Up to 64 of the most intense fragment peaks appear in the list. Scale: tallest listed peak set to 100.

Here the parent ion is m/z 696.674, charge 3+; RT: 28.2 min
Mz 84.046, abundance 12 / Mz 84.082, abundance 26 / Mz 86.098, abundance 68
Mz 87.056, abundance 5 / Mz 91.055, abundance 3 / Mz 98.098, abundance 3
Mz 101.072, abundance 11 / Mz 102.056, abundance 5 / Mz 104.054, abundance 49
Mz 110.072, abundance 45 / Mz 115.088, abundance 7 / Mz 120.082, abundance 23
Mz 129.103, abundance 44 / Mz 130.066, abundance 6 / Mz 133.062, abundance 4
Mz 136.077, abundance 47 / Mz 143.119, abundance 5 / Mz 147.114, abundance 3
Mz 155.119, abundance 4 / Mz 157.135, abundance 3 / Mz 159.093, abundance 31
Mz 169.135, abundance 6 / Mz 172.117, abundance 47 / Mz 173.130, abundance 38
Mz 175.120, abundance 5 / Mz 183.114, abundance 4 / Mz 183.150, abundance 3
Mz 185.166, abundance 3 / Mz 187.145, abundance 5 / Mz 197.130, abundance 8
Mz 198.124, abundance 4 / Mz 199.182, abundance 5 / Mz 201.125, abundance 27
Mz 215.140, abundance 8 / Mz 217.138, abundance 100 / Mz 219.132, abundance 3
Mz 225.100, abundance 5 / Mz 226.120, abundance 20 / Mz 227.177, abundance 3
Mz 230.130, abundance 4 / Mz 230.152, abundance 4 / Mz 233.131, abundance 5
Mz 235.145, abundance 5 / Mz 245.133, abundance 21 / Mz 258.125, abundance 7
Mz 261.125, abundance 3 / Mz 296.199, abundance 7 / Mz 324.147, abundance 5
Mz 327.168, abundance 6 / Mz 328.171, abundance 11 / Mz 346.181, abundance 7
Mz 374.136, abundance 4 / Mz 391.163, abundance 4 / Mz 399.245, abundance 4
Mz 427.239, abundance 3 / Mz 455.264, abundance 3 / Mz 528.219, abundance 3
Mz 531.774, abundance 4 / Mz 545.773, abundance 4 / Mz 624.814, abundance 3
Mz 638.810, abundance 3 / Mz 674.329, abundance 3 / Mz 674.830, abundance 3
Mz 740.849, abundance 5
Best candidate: MLTVYPQTKTYFSHWAD (prob. 35%); alternatively other (prob. 65%)
Observed mass: 2087.000 Da
Assignments: 391.163 (y_3); 528.219 (y_4); 740.849 (y_12++); 245.133 (b_2); 346.181 (b_3); 328.171 (b_3-H2O); 427.239 (b_4-H2O); 217.138 (a_2); 173.130 (TV-CO internal); 183.114 (TV-H2O internal); 187.145 (LT-CO internal); 197.130 (LT-H2O internal); 198.124 (PQ-CO internal); 201.125 (TV internal); 215.140 (LT internal); 225.100 (SH internal); 226.120 (PQ internal); 230.130 (WA-CO internal); 230.152 (TK internal); 233.131 (YP-CO internal); 258.125 (WA internal); 261.125 (YP internal); 324.147 (HW internal); 327.168 (PQT internal); 455.264 (PQTK internal); 84.046 (immonium Q-NH3); 84.082 (immonium K-NH3); 86.098 (immonium L/I); 101.072 (immonium Q); 104.054 (immonium M); 110.072 (immonium H); 120.082 (immonium F); 136.077 (immonium Y); 159.093 (immonium W)

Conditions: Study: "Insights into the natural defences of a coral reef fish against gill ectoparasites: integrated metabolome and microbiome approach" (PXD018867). Recorded for this sample: material: gill mucus. Digestion: trypsin. Precursors were fragmented using HCD; instrument: Q Exactive.